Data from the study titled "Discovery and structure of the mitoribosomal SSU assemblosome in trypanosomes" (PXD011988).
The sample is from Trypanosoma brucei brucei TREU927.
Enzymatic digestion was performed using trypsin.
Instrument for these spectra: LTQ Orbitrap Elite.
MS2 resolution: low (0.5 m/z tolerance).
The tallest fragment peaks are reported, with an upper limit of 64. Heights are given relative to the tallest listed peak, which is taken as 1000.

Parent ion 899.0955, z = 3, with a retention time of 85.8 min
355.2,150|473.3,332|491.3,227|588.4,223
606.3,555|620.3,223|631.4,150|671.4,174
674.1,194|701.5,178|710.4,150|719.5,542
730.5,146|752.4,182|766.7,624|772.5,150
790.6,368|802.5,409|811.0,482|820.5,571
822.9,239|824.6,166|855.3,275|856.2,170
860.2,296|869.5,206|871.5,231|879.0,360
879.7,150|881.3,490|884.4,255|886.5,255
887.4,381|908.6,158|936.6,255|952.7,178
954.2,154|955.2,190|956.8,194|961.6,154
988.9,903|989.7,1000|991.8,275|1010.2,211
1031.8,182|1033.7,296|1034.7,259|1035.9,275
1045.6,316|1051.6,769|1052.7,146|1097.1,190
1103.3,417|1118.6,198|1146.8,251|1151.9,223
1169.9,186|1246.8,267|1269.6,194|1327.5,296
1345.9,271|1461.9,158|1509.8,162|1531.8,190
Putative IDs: {"VGSTQDTLSVEEVDALFNALDSDNR": "99%"}
Modifications: none
Elemental formula: C112H179N31O46
Share of listed intensity explained: 45%
Cleavages seen: 10 of 24
Protein: I/6 autoantigen (Q26768)
Order not shown by the fragments: V1-Q5, D6-L8, S9-E12, D14-A15, F17-N18, S22-R25
Peak assignments: [(473.3, "b5"), (491.3, "y4"), (588.4, "b6 or y5-H2O"), (606.3, "y5"), (671.4, "b7-H2O"), (701.5, "y6-H2O"), (719.5, "y6"), (766.7, "b15^2+"), (772.5, "y7-H2O"), (790.6, "y7"), (802.5, "b8"), (822.9, "b16^2+"), (871.5, "b9-H2O"), (886.5, "y8-H2O"), (988.9, "b19^2+ or b10"), (1033.7, "y9-H2O"), (1045.6, "b20^2+"), (1051.6, "y9"), (1052.7, "y9 isotope"), (1103.3, "b21^2+"), (1146.8, "b22^2+ or y10-H2O"), (1246.8, "b12"), (1345.9, "b13"), (1531.8, "b15")]